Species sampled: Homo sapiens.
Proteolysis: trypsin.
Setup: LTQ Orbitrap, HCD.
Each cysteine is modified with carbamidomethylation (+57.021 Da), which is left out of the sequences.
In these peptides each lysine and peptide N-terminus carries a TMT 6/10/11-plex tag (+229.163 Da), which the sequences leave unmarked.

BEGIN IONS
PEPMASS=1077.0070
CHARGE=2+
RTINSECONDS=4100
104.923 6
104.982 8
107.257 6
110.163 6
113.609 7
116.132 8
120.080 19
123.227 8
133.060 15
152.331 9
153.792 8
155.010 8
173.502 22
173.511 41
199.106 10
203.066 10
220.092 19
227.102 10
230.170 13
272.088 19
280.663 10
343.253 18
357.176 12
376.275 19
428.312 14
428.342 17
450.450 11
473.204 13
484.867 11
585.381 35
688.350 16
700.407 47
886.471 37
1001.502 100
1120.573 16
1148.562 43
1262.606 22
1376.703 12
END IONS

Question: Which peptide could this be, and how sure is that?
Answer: LLEDGEDFNLGDALDSSN (prob. 0.99)

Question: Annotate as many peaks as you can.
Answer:
120.080  F immonium
133.060  y1
203.066  y2-NH3
220.092  y2
230.170  cleaved tag
343.253  b1
357.176  LGDA internal
428.342  a2
585.381  b3
700.407  b4
886.471  b6
1001.502  b7
1120.573  a8
1148.562  b8
1262.606  b9

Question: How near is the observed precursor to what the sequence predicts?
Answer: The calculated value is m/z 1077.0078, and the resulting error is -0.8 ppm.

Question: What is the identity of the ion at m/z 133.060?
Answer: m/z 133.060 is labelled y1, which refers to the last residue (N), charge 1+.

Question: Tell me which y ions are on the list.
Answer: y1 and y2.